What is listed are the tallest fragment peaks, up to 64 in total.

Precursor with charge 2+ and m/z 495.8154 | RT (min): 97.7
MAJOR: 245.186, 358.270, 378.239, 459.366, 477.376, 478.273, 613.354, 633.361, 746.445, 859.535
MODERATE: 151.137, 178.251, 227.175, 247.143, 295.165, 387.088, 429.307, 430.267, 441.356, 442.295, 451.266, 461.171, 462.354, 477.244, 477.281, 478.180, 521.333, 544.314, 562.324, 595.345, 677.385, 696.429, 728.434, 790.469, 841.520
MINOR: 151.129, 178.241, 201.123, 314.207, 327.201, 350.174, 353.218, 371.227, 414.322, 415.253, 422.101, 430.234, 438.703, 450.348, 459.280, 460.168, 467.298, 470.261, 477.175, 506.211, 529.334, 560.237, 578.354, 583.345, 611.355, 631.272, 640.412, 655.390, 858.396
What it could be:
1) FLTTVAILL (99%)
Mods: none
Chemical formula: C49H83N9O12
Calculated mass: 989.6161 Da
Error: +0.1 ppm
Share of listed intensity explained: 29%
Bonds covered: 4 of 8
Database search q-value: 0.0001
Protein: M-phase phosphoprotein 8 (MPHOSPH8, Q99549)
Species: Homo sapiens
Precursor neutral mass: 989.616 Da
Residues whose order the peaks leave open: F1-V5
Ion assignments:
  245.186 y2
  358.270 y3
  429.307 y4
  562.324 b5
  633.361 b6
  746.445 b7
  859.535 b8
  227.175 y2-H2O
  544.314 b5-H2O
  728.434 b7-H2O
  841.520 b8-H2O
  415.253 internal LTTV
Another precursor seems to contribute: GLLGEIIYI [z=2] - y2 295.165, b5 470.261, y4 521.333, b6 583.345, b7 696.429

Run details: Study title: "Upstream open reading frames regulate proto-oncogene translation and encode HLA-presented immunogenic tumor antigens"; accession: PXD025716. Biological source: Homo sapiens. Recorded for this sample: material: CD34-enriched hematopoietic progenitor cells from mobilized blood; clinical group: benign (no hematological malignancy); extract: HLA class I peptides (W6/32 immunoaffinity); method: nano-LC-MS/MS, Orbitrap Fusion Lumos, CID, positive. The peptides were analyzed without enzymatic digestion. Precursor fragmentation: CID.